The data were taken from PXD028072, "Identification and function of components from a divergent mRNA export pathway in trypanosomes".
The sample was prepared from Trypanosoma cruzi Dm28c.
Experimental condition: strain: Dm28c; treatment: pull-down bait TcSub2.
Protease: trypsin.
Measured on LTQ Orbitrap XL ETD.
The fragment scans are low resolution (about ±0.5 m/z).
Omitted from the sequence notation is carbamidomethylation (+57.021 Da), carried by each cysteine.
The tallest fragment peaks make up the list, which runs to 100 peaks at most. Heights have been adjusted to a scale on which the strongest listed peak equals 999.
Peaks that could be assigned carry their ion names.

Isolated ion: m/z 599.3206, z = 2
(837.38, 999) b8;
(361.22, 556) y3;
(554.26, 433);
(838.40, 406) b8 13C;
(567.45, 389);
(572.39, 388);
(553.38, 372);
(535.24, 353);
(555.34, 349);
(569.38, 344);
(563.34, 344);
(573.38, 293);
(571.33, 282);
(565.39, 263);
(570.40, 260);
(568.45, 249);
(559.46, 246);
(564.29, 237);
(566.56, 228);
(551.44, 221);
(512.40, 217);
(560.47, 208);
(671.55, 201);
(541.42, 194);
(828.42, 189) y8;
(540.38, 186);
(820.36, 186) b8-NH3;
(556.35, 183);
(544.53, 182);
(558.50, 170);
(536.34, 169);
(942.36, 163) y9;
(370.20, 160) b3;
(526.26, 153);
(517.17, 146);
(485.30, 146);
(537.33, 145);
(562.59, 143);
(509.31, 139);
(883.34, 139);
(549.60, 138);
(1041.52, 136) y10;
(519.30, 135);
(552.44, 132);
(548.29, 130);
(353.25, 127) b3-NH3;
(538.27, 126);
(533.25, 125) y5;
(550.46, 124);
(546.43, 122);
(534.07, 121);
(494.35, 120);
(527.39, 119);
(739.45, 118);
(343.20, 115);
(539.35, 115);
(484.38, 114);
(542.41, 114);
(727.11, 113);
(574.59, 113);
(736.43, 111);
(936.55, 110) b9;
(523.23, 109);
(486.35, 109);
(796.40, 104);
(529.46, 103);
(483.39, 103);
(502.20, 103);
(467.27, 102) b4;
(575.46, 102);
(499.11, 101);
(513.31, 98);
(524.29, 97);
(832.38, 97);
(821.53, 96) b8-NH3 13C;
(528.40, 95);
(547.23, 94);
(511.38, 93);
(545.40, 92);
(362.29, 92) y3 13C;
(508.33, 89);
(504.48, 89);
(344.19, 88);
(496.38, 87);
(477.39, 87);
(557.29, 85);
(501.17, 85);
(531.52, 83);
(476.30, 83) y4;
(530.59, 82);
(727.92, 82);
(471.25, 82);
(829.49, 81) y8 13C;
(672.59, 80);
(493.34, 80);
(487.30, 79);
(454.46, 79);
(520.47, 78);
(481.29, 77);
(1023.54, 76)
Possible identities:
- RVNPPTGDVSR (confidence 0.99)
PTMs: none
Elemental formula: C49H84N18O17
Theoretical neutral mass: 1196.6262 Da
Error: +0.4 ppm
Matched intensity: 22%
Backbone bonds with an ion: 8 of 10